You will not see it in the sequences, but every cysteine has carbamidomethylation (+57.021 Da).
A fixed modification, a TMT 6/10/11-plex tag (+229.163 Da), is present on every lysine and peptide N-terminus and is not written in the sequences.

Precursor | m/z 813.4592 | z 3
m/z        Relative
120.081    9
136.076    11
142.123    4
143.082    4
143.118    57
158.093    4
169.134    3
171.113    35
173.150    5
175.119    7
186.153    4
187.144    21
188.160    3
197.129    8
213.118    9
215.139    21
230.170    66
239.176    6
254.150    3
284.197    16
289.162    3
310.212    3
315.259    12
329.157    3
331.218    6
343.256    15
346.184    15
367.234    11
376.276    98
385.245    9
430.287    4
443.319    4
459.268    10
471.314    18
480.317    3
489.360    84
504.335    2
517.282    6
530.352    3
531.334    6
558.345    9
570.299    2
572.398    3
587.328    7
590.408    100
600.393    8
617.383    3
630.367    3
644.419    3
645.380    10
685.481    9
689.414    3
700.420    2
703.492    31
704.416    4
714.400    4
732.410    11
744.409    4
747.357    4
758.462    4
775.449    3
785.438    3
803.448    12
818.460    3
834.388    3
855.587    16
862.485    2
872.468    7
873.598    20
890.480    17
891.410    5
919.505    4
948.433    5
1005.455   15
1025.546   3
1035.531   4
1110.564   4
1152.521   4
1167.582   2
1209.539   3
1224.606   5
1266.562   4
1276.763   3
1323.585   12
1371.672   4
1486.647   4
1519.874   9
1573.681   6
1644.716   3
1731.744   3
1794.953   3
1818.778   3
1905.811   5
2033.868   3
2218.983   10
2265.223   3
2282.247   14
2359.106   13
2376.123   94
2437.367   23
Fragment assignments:
376.276  y1
504.335  y2
689.414  y4
818.460  y5
919.505  y6
1276.763  y7
1794.953  y11
331.218  b1
430.287  b2
531.334  b3
644.419  b4
758.462  b5
1519.874  b9
558.345  y3-NH3
630.367  y7-NH3(2+)
120.081  imm(F)
230.170  tag ion
Possible peptides:
  TVTINCPFKTENAQK | 90%
Mods: only the fixed ones | Theoretical neutral mass: 2437.3608 Da | Error: -2.0 ppm | Share of listed intensity explained: 20% | Bond coverage: 11 of 14 | Taxon: Homo sapiens | Measured neutral mass: 2437.356 Da

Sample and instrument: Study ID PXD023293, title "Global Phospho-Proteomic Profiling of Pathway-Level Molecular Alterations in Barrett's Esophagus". Origin (species): Homo sapiens. Digestion was done with trypsin. The instrument was Q Exactive HF-X. Fragments with a clear isotope pattern were recalculated as singly charged ions.